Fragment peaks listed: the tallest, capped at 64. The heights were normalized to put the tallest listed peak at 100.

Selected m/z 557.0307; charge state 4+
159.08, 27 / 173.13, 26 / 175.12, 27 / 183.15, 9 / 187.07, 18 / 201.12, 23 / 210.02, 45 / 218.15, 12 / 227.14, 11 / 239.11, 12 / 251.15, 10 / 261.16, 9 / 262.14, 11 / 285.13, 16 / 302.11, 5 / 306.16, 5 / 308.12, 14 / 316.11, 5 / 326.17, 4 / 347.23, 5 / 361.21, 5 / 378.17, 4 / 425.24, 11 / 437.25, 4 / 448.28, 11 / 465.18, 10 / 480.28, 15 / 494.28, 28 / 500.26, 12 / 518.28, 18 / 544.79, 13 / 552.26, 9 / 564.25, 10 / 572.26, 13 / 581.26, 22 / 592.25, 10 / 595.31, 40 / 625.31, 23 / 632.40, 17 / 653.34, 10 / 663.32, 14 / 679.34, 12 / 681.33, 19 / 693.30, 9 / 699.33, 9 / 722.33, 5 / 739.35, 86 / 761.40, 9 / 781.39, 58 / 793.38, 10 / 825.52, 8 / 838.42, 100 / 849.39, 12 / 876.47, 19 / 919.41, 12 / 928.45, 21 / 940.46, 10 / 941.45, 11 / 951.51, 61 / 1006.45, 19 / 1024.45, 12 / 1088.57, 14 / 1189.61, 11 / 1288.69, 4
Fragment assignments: [(175.12, "y1"), (437.25, "y3"), (494.28, "y4"), (625.31, "y5"), (739.35, "y6"), (838.42, "y7"), (951.51, "y8"), (1088.57, "y9"), (544.79, "y9^2"), (1189.61, "y10"), (595.31, "y10^2"), (1288.69, "y11"), (201.12, "b2"), (722.33, "y6-17"), (919.41, "b8-18"), (173.13, "a2"), (239.11, "internal HT"), (251.15, "internal HL"), (285.13, "internal FH"), (308.12, "internal SGY")]
Candidate: LSGYFHTMVTHLVNMGYVR (99%)
Elemental formula: C101H153N27O26S2 | Calculated monoisotopic mass: 2224.0922 Da | Intensity explained: 47% | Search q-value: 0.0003 | Source protein: Phosphatidylcholine-sterol acyltransferase (lcat, A0A1S3KMB6) | Protein positions: 140-158 | Precursor neutral mass: 2224.094 Da

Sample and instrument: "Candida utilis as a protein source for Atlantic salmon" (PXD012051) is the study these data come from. Sample: Salmo salar. The sample: material: blood plasma. The protein sample was treated with trypsin for digestion. Mass spectrometer used: Q Exactive.